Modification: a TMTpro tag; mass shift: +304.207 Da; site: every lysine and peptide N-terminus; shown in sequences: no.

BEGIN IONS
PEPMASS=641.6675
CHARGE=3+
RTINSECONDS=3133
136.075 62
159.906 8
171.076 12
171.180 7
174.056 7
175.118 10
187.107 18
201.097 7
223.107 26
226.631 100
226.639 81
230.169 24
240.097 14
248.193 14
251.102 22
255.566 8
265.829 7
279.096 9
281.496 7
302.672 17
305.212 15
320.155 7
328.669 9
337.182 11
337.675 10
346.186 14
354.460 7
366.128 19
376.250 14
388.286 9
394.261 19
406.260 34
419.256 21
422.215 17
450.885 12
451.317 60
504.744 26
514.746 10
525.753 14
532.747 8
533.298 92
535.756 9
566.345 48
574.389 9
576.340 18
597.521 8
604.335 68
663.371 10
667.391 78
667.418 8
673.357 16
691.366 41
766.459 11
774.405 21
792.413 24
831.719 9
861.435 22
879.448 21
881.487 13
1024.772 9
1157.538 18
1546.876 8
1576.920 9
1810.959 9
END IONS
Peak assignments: y1 (451.317), y2 (566.345), y3 (667.391), y4 (766.459), y5 (881.487), b1 (419.256), b2 (533.298), b3 (604.335), b4 (691.366), b5 (792.413), b6 (879.448), b8 (1157.538), b4-H2O (673.357), b5-H2O (774.405), b6-H2O (861.435), a3 (576.340), a4 (663.371), internal SY-CO (223.107), internal SY (251.102), internal YD (279.096), internal SYD (366.128), imm. Y (136.075), cleaved tag (305.212)
Peptide call: NNASTSYDVTDK - almost certain, 99%
Theoretical neutral mass: 1921.9878 Da
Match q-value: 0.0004
Source protein: Large ribosomal subunit protein uL3-like (Rpl3l, E9PWZ3)
Location: 301-312
Neutral mass: 1921.981 Da
Residues whose order the peaks leave open: none

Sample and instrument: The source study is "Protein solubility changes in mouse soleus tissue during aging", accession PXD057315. Sample species: Mus musculus. The sample: run type: fraction series; material: soleus muscle; fraction: 54. Proteins were digested with trypsin. Instrument: Orbitrap Exploris 480; fragmentation: HCD.